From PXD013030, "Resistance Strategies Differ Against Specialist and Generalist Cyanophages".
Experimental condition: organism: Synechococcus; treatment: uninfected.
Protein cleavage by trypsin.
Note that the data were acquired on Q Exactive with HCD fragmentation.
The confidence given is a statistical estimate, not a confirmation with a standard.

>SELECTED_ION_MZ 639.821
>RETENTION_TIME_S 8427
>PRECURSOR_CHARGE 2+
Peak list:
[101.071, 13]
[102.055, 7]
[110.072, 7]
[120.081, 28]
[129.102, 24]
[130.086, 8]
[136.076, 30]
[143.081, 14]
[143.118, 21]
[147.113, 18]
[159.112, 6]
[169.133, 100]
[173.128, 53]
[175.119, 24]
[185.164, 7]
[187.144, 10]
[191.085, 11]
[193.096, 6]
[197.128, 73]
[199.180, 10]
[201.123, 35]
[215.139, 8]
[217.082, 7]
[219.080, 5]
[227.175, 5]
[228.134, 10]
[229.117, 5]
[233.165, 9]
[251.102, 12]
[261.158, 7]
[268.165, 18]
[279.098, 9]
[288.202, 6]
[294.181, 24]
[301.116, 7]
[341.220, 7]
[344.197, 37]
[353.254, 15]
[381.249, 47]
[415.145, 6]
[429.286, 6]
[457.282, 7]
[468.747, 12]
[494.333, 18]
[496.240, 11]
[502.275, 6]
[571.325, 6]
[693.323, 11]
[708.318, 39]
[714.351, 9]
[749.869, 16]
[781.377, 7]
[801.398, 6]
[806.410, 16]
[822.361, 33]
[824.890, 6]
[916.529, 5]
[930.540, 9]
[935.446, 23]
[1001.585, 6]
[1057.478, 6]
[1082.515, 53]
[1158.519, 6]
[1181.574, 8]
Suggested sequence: PVFINPDSDFK, probability 0.99
PTMs: none; Elemental formula: C60H87N13O18; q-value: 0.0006; Measured neutral mass: 1277.627 Da; Order taken from the database: P6-D7, S8-D9
Peaks accounted for:
  120.081 immonium F
  129.102 y1-H2O
  130.086 y1-NH3
  147.113 y1
  169.133 a2
  197.128 b2
  228.134 internal IN
  233.165 internal FI-CO
  261.158 internal FI
  294.181 y2
  344.197 b3
  415.145 internal PDSD
  429.286 a4
  457.282 b4
  496.240 y4
  571.325 b5
  708.318 y6
  822.361 y7
  935.446 y8
  1082.515 y9
  1181.574 y10